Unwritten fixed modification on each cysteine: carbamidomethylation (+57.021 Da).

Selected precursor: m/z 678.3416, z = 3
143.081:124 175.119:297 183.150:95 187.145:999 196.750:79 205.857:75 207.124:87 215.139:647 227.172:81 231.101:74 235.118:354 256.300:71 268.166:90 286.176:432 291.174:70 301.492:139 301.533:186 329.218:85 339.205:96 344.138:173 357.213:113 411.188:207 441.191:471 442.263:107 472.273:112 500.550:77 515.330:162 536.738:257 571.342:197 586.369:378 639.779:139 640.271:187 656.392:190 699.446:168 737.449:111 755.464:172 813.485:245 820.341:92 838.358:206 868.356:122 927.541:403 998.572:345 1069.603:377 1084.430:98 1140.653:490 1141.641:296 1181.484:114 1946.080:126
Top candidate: AIKETLVPPTDYTYPHMG
Probability: 0.90
PTMs: none | Molecular formula: C93H141N21O28S | Calculated mass: 2031.9976 Da | Mass error: +2.7 ppm | Matched intensity: 17% | Cleavages seen: 8 of 17 | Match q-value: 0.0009 | Measured neutral mass: 2032.003 Da | Order not fixed by the main ion series: A1-E4, T5-L6, T10-D11, Y12-Y14, H16-G18
Identified fragments: 344.138 y3, 441.191 y4, 442.263 b4, 639.779 y11^2, 656.392 b6, 737.449 b7-18, 755.464 b7, 868.356 y7, 1084.430 y9, 1181.484 y10
Likely also present: TLAAANNLALNLR, 2+, precursor 677.90. Ions: 175.119 y1, 215.139 b2, 286.176 b3, 357.213 b4, 515.330 y4, 699.446 y6, 813.485 y7, 998.572 y9, 1069.603 y10

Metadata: Sample origin: Streptomyces peucetius subsp. caesius. Cleaved with trypsin. MS/MS on Q Exactive HF, fragmentation by HCD.